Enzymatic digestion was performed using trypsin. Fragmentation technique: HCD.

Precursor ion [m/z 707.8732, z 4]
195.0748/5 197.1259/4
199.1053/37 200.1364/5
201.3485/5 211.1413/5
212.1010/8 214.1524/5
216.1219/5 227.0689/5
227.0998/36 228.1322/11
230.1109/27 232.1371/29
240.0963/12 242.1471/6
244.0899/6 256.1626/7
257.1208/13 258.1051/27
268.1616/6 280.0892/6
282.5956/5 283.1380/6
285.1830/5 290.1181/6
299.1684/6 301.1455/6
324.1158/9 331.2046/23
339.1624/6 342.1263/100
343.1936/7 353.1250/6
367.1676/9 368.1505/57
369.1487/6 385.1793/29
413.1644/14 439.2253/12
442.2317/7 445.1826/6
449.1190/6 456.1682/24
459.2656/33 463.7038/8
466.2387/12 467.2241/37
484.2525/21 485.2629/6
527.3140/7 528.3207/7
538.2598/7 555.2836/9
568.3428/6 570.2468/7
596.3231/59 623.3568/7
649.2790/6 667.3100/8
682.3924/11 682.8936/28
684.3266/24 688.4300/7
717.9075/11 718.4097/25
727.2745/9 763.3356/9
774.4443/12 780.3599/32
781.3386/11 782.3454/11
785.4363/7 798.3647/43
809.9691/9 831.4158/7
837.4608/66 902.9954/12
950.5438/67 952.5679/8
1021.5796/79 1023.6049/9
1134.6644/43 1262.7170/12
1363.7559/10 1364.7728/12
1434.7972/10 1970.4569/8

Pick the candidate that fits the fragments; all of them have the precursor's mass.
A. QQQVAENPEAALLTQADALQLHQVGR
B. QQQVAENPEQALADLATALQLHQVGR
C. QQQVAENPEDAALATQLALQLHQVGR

QQQVAENPEDAALATQLALQLHQVGR, choice C.

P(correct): 99%
Peak identities:
mz,ion
342.1263,internal PED
1021.5796,y9+
950.5438,y8+
837.4608,y7+
596.3231,y5+
368.1505,b3-NH3+
798.3647,b7+
1134.6644,y10+
467.2241,b4-NH3+
199.1053,internal PE-CO
227.0998,internal PE
459.2656,y4+
780.3599,b7-H2O+
232.1371,y2+
385.1793,b3+
258.1051,internal DAA
230.1109,internal TQ
456.1682,internal NPED
684.3266,b6+
331.2046,y3+
484.2525,b4+
413.1644,internal PEDA
257.1208,b2+
240.0963,b2-NH3+
1262.7170,y11+
466.2387,b4-H2O+
902.9954,y17++
774.4443,y14++
781.3386,b7-NH3+
717.9075,y13++
228.1322,internal QV
682.3924,y12++
1363.7559,y12+
1434.7972,y13+
555.2836,b5+
809.9691,y15++
367.1676,b3-H2O+
324.1158,internal PED-H2O
212.1010,internal NP
667.3100,b6-NH3+
623.3568,y11-NH3++
343.1936,internal TQL
256.1626,internal AAL
538.2598,b5-NH3+
442.2317,y4-NH3+
242.1471,internal QL
283.1380,internal ATQ-H2O
299.1684,internal QVA
244.0899,internal EN
301.1455,internal ATQ
214.1524,internal QL-CO
200.1364,internal QV-CO